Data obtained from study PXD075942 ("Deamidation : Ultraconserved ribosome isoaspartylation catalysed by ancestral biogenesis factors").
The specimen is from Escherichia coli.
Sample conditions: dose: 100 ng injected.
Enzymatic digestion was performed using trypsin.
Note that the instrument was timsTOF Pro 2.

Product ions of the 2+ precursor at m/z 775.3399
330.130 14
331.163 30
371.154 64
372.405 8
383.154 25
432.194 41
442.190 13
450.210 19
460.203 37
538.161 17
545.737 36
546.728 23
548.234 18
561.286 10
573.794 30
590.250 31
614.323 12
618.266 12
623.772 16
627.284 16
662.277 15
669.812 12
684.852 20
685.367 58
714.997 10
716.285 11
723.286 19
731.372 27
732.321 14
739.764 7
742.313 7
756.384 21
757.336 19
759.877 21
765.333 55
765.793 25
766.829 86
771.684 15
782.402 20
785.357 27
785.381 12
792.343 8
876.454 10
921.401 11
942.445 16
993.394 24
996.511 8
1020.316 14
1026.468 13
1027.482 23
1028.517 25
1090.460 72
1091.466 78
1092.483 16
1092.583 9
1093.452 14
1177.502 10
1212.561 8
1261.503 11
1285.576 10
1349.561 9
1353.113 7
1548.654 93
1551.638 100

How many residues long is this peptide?
14 residues.

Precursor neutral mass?
(m/z − 1.00728) × 2 = 1548.665 Da.

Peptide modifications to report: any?
Yes. On the peptide: oxidation on M9 and carbamidomethylation on C12.

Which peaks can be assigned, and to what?
432.19 y3 +C[Carbamidomethyl]PR
618.27 y5 +AD
993.39 y8 +EVM[Oxidation]
1090.46 y9 +P
545.74 y9 2+
1177.50 y10 +S
1349.56 y12 +TA
460.20 b5
785.36 b8 +PEV
1026.47 y9-CH4SO
1285.58 y12-CH4SO
442.19 b5-H2O
766.83 p-NH3 2+
1091.47 y9 13C

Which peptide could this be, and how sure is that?
AETASPEVM[Oxidation]ADC[Carbamidomethyl]PR - 0.99

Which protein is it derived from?
Quinoprotein glucose dehydrogenase (gcd, P15877), residues 275 to 288.

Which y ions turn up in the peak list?
y3, y5, y8, y9, y10 and y12.

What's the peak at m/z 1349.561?
The signal at m/z 1349.561 is annotated y12: the last 12 residues (TASPEVMADCPR), charge 1+.

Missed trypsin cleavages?
No.